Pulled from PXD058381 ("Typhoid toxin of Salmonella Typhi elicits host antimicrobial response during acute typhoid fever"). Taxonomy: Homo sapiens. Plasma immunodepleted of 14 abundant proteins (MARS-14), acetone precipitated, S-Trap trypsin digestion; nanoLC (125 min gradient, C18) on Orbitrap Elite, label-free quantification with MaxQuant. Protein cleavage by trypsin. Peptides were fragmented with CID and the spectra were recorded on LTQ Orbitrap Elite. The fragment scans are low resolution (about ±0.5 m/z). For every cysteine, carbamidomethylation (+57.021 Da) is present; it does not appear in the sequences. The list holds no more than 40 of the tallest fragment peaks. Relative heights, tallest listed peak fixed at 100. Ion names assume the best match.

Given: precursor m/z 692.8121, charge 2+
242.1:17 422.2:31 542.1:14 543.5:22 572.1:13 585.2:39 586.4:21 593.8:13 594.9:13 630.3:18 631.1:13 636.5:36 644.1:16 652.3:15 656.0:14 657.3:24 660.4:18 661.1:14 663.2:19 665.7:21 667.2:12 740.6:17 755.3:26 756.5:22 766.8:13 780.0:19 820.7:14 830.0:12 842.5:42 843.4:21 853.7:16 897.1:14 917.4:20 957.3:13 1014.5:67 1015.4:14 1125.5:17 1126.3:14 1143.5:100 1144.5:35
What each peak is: 422.2 -> y3+ | 585.2 -> y4+ | 755.3 -> y6+ | 842.5 -> y7+ | 957.3 -> y8+ | 1014.5 -> y9+ | 1143.5 -> y10+ | 636.5 -> y11++ | 242.1 -> b2+ | 630.3 -> b6+ | 1125.5 -> y10-H2O+ | 843.4 -> y7+ M+1 | 1015.4 -> y9+ M+1 | 1126.3 -> y10-H2O+ M+1 | 1144.5 -> y10+ M+1
Leading candidate: IQEGDSGLYSCR
Confidence: 99%
Formula: C56H89N17O22S
Monoisotopic mass: 1383.6089 Da
Mass error: +0.6 ppm
Explained intensity: 54%
Backbone bonds with an ion: 8 of 11
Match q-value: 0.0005
From protein: Hemicentin-2 (HMCN2, Q8NDA2)
Residues the ladder does not order: G7-L8, S10-R12